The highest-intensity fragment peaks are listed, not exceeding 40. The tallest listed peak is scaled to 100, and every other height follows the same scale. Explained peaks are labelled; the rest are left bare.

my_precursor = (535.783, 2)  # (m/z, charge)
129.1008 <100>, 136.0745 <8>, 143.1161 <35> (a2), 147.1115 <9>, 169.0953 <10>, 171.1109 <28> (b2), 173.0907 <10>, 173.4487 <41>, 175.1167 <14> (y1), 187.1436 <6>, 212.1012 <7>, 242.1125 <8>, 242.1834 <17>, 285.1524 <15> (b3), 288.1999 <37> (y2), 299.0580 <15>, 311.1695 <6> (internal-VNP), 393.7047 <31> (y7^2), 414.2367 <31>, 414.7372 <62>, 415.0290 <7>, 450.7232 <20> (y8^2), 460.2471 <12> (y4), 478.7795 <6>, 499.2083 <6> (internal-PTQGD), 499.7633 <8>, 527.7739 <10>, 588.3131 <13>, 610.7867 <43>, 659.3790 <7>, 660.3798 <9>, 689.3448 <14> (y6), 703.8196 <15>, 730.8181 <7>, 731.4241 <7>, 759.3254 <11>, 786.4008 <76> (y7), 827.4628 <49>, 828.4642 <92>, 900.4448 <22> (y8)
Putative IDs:
1. AVNPTQGDIR - 0.99
Bond coverage: 6 of 9 | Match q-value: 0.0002 | Protein match: Efflux transporter, RND family, MFP subunit (CLOSTASPAR_01421, C0CWQ0) | Protein's organism: [Clostridium] asparagiforme | Residues the ladder does not order: A1-V2, T5-Q6, G7-D8

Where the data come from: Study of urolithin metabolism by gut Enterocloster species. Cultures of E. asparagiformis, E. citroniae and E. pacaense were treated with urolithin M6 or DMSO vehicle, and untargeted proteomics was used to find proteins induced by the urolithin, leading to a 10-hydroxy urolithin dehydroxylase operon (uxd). The sample: material: cell lysate; treatment: vehicle (DMSO); time: 4 h. The peptides result from digestion with trypsin. MS/MS acquired on Orbitrap Fusion.